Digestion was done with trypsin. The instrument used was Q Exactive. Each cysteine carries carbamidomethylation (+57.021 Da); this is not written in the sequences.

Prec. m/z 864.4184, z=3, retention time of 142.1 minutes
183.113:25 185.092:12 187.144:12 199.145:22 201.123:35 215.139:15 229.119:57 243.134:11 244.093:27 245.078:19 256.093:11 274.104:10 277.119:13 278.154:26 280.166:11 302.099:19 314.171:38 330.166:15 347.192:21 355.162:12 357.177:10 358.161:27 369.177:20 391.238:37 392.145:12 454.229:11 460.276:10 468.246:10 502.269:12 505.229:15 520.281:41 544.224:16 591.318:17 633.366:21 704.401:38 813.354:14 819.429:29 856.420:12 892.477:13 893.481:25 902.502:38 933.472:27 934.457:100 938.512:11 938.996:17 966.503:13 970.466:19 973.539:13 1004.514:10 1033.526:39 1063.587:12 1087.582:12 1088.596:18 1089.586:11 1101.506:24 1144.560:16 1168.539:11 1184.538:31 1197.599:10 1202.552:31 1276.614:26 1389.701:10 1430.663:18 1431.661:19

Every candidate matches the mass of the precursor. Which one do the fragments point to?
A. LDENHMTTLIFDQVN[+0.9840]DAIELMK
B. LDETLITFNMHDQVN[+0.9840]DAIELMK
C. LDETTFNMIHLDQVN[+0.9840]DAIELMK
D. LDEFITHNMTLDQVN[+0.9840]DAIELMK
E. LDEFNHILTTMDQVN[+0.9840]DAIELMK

Result: D, LDEFITHNMTLDQVN[+0.9840]DAIELMK. Number of matched b and y ions: 12 for A, 12 for B, 14 for C, 18 for D and 13 for E.

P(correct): 98%
Peak labels:
y2 278.154
y3 391.238
y4 520.281
y5 633.366
y6 704.401
y7 819.429
y8 934.457
y9 1033.526
y11 1276.614
y12 1389.701
b2 229.119
b3 358.161
b4 505.229
b7 856.420
b8 970.466
b9 1101.506
b10 1202.552
b12 1430.663
y4-H2O 502.269
y10-NH3 1144.560
b10-H2O 1184.538
a2 201.123
a3 330.166
internal IT-CO 187.144
internal IT 215.139
internal IE 243.134
internal DQ 244.093
internal DE 245.078
internal EF 277.119
internal N[+0.9840]DA 302.099
internal AIE 314.171
internal LDQ 357.177
internal DEF 392.145
b12 iso1 1431.661